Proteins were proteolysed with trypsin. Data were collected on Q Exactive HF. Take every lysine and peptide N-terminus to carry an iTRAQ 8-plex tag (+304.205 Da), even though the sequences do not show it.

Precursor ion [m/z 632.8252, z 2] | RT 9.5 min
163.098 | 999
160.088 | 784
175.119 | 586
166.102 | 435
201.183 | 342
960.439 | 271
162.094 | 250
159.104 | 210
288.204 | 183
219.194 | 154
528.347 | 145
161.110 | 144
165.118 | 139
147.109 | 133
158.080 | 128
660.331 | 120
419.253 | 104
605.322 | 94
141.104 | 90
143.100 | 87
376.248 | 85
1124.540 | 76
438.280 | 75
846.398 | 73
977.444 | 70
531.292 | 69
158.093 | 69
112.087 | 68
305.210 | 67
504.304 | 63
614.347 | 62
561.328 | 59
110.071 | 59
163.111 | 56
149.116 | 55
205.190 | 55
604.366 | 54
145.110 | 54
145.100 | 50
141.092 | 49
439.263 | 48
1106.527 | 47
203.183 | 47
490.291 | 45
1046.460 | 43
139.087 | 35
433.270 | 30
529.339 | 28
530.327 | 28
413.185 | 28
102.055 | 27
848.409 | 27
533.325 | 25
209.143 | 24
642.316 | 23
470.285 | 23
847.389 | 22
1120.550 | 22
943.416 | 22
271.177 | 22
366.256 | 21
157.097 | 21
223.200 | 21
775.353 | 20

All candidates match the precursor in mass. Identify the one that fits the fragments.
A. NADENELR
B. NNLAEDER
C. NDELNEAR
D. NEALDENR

Final answer: A, NADENELR. Matches among the b and y ions: 11 for A, 3 for B, 3 for C and 3 for D.

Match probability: 0.99
Fragment ions:
imm E	102.055
imm R-NH3	112.087
y(1)-NH3+	158.093
y(1)+	175.119
y(2)-NH3+	271.177
y(2)+	288.204
b(1)+	419.253
b(2)+	490.291
y(4)+	531.292
b(3)+	605.322
y(5)-H2O+	642.316
y(5)+	660.331
y(6)+	775.353
y(7)+	846.398
b(5)+	848.409
b(6)-NH3+	960.439
b(6)+	977.444